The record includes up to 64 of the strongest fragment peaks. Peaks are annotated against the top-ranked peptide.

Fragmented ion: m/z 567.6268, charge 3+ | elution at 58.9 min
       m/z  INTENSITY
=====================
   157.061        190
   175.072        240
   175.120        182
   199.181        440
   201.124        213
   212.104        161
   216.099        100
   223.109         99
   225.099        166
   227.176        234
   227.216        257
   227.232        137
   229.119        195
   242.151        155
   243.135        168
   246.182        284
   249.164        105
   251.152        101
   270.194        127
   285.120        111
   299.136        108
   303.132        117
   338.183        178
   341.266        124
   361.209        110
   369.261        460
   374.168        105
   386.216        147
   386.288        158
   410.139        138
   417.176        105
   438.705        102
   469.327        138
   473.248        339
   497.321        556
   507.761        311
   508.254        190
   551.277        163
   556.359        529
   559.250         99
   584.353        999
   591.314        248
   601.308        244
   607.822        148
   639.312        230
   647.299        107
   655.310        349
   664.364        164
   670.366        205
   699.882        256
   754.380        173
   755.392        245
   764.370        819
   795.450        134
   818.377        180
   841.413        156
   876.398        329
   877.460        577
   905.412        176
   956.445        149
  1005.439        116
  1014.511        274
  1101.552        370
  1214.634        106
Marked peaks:
157.061,b2-H2O
175.072,b2
175.120,y1
285.120,b3-H2O
299.136,internal-SPN
303.132,b3
338.183,internal-LSH
374.168,b4
386.216,y3
473.248,y4
507.761,y8²⁺
551.277,y9²⁺
601.308,y5
607.822,y10²⁺
664.364,y11²⁺
699.882,y12²⁺
755.392,y13-NH3²⁺
764.370,y6
877.460,y7
1014.511,y8
1101.552,y9
1214.634,y10
Proposed peptide: SSQALLSHLYQSPNR, 0.90
Mods: none | Elemental formula: C73H117N23O24 | Calculated monoisotopic mass: 1699.8642 Da | Precursor mass error: -3.3 ppm | Intensity explained: 37% | Bond coverage: 12 of 14 | Source protein: ELAV-like protein (elavl2, A0A2R8S0A2) | Protein positions: 239-253

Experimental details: The specimen is from Danio rerio. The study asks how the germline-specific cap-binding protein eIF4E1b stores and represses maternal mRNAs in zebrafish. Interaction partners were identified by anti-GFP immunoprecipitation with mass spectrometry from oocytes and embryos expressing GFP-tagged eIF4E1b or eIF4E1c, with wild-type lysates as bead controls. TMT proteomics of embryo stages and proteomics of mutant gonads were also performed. Digest: trypsin. The method of fragmentation was HCD.